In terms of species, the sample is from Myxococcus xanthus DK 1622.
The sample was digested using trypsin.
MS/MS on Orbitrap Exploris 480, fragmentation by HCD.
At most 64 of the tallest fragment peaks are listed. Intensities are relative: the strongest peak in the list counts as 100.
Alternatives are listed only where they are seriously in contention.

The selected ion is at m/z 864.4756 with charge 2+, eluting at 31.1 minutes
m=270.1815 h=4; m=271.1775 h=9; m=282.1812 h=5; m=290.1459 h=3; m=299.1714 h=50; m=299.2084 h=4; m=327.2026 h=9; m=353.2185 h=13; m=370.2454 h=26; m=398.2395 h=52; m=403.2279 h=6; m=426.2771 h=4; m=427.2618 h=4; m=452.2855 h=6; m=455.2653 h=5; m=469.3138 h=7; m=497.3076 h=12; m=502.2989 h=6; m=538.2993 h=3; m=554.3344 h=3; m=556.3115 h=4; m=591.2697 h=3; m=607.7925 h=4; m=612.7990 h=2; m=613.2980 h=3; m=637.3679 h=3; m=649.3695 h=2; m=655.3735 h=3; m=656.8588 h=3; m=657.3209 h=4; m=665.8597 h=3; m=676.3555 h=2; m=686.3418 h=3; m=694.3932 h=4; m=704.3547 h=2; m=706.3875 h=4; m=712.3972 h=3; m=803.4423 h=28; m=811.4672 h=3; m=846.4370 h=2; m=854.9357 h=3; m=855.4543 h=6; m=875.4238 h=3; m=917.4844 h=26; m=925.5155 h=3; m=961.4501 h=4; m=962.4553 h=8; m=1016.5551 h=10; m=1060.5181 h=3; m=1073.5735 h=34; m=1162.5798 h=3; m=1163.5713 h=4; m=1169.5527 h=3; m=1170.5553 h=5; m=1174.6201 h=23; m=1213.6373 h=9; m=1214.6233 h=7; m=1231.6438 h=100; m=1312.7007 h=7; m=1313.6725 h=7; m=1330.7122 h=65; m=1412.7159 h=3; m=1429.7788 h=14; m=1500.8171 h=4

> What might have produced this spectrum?
AGVAVVGTGVNPGFVLDR
Posterior probability: 0.99

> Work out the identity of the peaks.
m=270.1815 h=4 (int(VAV)); m=271.1775 h=9 (a4); m=282.1812 h=5 (unassigned); m=290.1459 h=3 (y2); m=299.1714 h=50 (b4); m=299.2084 h=4 (unassigned); m=327.2026 h=9 (int(GVAV)); m=353.2185 h=13 (unassigned); m=370.2454 h=26 (a5); m=398.2395 h=52 (b5); m=403.2279 h=6 (y3); m=426.2771 h=4 (unassigned); m=427.2618 h=4 (unassigned); m=452.2855 h=6 (unassigned); m=455.2653 h=5 (unassigned); m=469.3138 h=7 (a6); m=497.3076 h=12 (b6); m=502.2989 h=6 (y4); m=538.2993 h=3 (unassigned); m=554.3344 h=3 (b7); m=556.3115 h=4 (unassigned); m=591.2697 h=3 (unassigned); m=607.7925 h=4 (unassigned); m=612.7990 h=2 (unassigned); m=613.2980 h=3 (unassigned); m=637.3679 h=3 (b8-H2O); m=649.3695 h=2 (y5); m=655.3735 h=3 (b8); m=656.8588 h=3 (y13-H2O++); m=657.3209 h=4 (unassigned); m=665.8597 h=3 (y13++); m=676.3555 h=2 (unassigned); m=686.3418 h=3 (unassigned); m=694.3932 h=4 (b9-H2O); m=704.3547 h=2 (unassigned); m=706.3875 h=4 (y6); m=712.3972 h=3 (b9); m=803.4423 h=28 (y7); m=811.4672 h=3 (b10); m=846.4370 h=2 (unassigned); m=854.9357 h=3 (unassigned); m=855.4543 h=6 (unassigned); m=875.4238 h=3 (unassigned); m=917.4844 h=26 (y8); m=925.5155 h=3 (b11); m=961.4501 h=4 (unassigned); m=962.4553 h=8 (unassigned); m=1016.5551 h=10 (y9); m=1060.5181 h=3 (unassigned); m=1073.5735 h=34 (y10); m=1162.5798 h=3 (unassigned); m=1163.5713 h=4 (unassigned); m=1169.5527 h=3 (unassigned); m=1170.5553 h=5 (unassigned); m=1174.6201 h=23 (y11); m=1213.6373 h=9 (y12-H2O); m=1214.6233 h=7 (y12-NH3); m=1231.6438 h=100 (y12); m=1312.7007 h=7 (y13-H2O); m=1313.6725 h=7 (unassigned); m=1330.7122 h=65 (y13); m=1412.7159 h=3 (unassigned); m=1429.7788 h=14 (y14); m=1500.8171 h=4 (y15)

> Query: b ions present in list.
b4, b5, b6, b7, b8, b9, b10 and b11.

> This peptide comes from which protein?
Uncharacterized protein (MXAN_4674, Q1D3D3), residues 124 to 141.

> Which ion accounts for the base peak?
m/z 1231.6438 is y12: the last 12 residues (GTGVNPGFVLDR), charge 1+.